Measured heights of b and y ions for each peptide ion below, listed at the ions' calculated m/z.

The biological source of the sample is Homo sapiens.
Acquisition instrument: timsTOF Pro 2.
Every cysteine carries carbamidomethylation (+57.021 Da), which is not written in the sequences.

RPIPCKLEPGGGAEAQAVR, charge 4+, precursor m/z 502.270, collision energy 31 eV
254.161 / 25 b2
274.187 / 64 y2
345.224 / 61 y3
367.245 / 60 b3
401.214 / 97 y8^2
473.283 / 52 y4
497.779 / 100 b8^2
544.320 / 46 y5
571.283 / 54 y12^2
624.329 / 86 b5
631.837 / 39 b12^2
667.356 / 28 b13^2
673.363 / 51 y6
731.877 / 33 b14^2
752.424 / 24 b6
767.396 / 37 b15^2
865.508 / 11 b7
915.464 / 61 y10
994.550 / 45 b8
1205.646 / 13 b11
1333.704 / 15 b13

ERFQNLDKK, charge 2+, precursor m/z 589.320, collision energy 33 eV
275.208 / 35 y2
286.151 / 23 b2
390.235 / 14 y3
433.219 / 20 b3
503.319 / 17 y4
561.278 / 35 b4
617.362 / 11 y5
675.321 / 33 b5
745.420 / 16 y6
788.405 / 47 b6
892.489 / 9 y7
903.432 / 100 b7
1031.527 / 29 b8

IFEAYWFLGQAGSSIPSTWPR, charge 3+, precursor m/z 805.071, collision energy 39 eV
261.160 / 16 b2
372.195 / 32 y6^2
390.202 / 21 b3
458.251 / 22 y3
461.239 / 12 b4
544.280 / 18 y10^2
559.299 / 37 y4
624.303 / 35 b5
646.331 / 15 y5
743.383 / 100 y6
810.382 / 6 b6
856.468 / 11 y7
895.455 / 22 y16^2
943.500 / 22 y8
957.451 / 17 b7
1030.532 / 6 y9
1070.535 / 6 b8
1087.553 / 34 y10
1158.590 / 11 y11
1255.615 / 24 b10
1326.652 / 6 b11
1343.670 / 6 y13

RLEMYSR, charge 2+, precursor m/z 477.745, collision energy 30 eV
399.235 / 50 b3
425.214 / 47 y3
530.276 / 78 b4
556.255 / 69 y4
685.297 / 56 y5
693.339 / 57 b5
780.371 / 28 b6
798.381 / 100 y6

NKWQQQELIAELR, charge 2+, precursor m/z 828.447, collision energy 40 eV
243.145 / 52 b2
288.203 / 33 y2
417.246 / 18 y3
429.224 / 39 b3
488.283 / 100 y4
557.283 / 34 b4
601.367 / 9 y5
685.342 / 10 b5
714.451 / 9 y6
813.400 / 34 b6
843.493 / 22 y7
942.443 / 48 b7
971.552 / 22 y8
1055.527 / 58 b8
1099.611 / 32 y9
1168.611 / 9 b9
1227.669 / 26 y10
1413.749 / 39 y11
1481.775 / 28 b12

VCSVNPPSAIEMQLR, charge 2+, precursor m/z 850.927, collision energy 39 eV
347.138 / 100 b3
657.302 / 15 b6
676.345 / 69 y5
947.498 / 18 y8
1044.551 / 49 y9
1141.603 / 38 y10
1255.646 / 48 y11

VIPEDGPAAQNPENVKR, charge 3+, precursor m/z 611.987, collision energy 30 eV
492.765 / 15 y8^2
554.282 / 100 b5
612.328 / 10 y11^2
742.421 / 12 y6
762.874 / 11 y14^2
779.393 / 13 b8
811.400 / 29 y15^2
856.464 / 50 y7
1126.596 / 36 y10
1223.649 / 28 y11
1280.671 / 10 y12

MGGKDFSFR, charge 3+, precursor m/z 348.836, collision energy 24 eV
322.187 / 49 y2
409.219 / 52 y3
556.288 / 72 y4
671.315 / 84 y5
799.410 / 100 y6
856.431 / 38 y7

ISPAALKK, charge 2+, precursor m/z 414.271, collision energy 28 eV
275.208 / 53 y2
388.292 / 28 y3
440.250 / 74 b5
459.329 / 100 y4
530.366 / 75 y5
627.419 / 86 y6
714.451 / 57 y7

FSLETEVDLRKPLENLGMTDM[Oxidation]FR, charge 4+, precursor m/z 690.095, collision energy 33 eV
235.108 / 89 b2
235.115 / 89 y3^2
469.223 / 11 y3
477.234 / 32 b4
578.282 / 57 b5
584.250 / 38 y4
685.297 / 53 y5
707.325 / 39 b6
816.338 / 59 y6
862.435 / 46 y14^2
873.359 / 55 y7
918.977 / 100 y15^2
971.518 / 31 b17^2
976.490 / 53 y16^2
986.443 / 52 y8
1026.024 / 25 y17^2
1090.546 / 11 y18^2
1100.486 / 25 y9
1141.069 / 13 y19^2
1205.591 / 97 y20^2

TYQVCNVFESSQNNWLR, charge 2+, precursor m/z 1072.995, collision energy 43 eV
288.203 / 55 y2
393.177 / 100 b3
474.282 / 16 y3
492.245 / 81 b4
588.325 / 14 y4
652.276 / 26 b5
702.368 / 56 y5
830.427 / 29 y6
865.387 / 42 b7
917.459 / 83 y7
1004.491 / 31 y8
1012.456 / 13 b8
1141.498 / 13 b9
1280.602 / 38 y10
1379.670 / 17 y11
1443.621 / 26 b12
1493.713 / 70 y12
1653.744 / 30 y13
1671.707 / 16 b14

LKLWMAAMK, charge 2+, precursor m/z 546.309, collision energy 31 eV
242.186 / 15 b2
278.153 / 40 y2
349.190 / 54 y3
355.270 / 76 b3
420.228 / 48 y4
551.268 / 57 y5
737.347 / 47 y6
743.427 / 15 b6
850.431 / 100 y7
945.505 / 60 b8

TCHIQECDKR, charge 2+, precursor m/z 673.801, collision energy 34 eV
303.214 / 38 y2
399.145 / 100 b3
512.229 / 39 b4
707.314 / 12 y5
835.373 / 28 y6
1044.387 / 32 b8